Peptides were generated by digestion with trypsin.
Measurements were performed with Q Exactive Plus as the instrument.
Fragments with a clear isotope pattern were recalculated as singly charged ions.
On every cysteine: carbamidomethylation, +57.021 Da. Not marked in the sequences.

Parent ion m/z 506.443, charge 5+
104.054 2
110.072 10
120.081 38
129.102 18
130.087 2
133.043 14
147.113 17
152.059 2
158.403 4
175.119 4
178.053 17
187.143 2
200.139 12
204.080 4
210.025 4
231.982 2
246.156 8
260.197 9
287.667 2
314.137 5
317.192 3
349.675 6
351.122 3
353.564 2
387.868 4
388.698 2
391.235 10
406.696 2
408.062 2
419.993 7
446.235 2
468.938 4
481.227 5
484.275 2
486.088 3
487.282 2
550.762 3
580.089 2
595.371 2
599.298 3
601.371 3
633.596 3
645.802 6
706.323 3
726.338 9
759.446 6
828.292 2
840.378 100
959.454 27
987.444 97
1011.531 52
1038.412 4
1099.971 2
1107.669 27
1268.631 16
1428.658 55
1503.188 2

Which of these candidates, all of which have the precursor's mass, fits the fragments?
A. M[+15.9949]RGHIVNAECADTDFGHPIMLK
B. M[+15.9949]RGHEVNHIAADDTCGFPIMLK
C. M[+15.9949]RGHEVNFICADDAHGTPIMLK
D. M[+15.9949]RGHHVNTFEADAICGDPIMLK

The peptide is M[+15.9949]RGHEVNFICADDAHGTPIMLK (C).

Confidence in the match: confident
Interpreted peaks: [(104.054, "immonium M"), (110.072, "immonium H"), (120.081, "immonium F"), (129.102, "y1-H2O+"), (130.087, "y1-NH3+"), (133.043, "immonium C(cam)"), (147.113, "y1+"), (260.197, "y2+"), (314.137, "b5++"), (391.235, "y3+"), (484.275, "y9++"), (550.762, "b9++"), (599.298, "y11++"), (601.371, "y5+"), (706.323, "y13-NH3++"), (726.338, "b6+"), (759.446, "y7+"), (840.378, "b7+"), (959.454, "a8+"), (987.444, "b8+"), (1268.631, "y12+"), (1428.658, "y13+")]